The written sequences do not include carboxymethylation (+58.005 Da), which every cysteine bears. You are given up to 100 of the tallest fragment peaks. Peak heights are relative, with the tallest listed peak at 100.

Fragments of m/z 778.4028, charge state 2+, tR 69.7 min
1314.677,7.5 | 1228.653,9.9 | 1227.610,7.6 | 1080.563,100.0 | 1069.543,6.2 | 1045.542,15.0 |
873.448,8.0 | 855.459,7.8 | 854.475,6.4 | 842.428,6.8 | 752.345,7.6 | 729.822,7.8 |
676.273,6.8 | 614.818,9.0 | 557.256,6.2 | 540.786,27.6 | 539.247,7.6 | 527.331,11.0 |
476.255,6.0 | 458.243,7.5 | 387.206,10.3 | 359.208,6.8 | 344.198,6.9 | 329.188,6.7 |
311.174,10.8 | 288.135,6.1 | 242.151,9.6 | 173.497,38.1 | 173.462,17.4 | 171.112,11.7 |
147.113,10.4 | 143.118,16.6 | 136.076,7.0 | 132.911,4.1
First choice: GLASFPEQTTITYK
Probability correct: 0.90
Calculated mass: 1554.7930 Da
Precursor mass error: -1.2 ppm
Explained intensity: 58%
Bonds covered: 6 of 13
Observed mass: 1554.791 Da
Order taken from the database: G1-L2, P6-E7, Q8-Y13
Ion assignments:
ion	m/z
imm Y	136.08
a2	143.12
y1	147.11
b2	171.11
b3	242.15
b4-H2O	311.17
b4	329.19
b5-H2O	458.24
b5	476.26
y9++	540.79
internal-PEQTT	557.26
y7	854.48
y9	1080.56
y10	1227.61
b12-H2O	1228.65
y11	1314.68

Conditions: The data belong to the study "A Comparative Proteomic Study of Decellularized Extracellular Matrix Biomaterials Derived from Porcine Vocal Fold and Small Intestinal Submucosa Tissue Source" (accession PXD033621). Taxonomy: Sus scrofa. Recorded for this sample: material: vocal fold; treatment: native (not decellularized). Proteolysis: trypsin. The spectra were recorded on Orbitrap Fusion.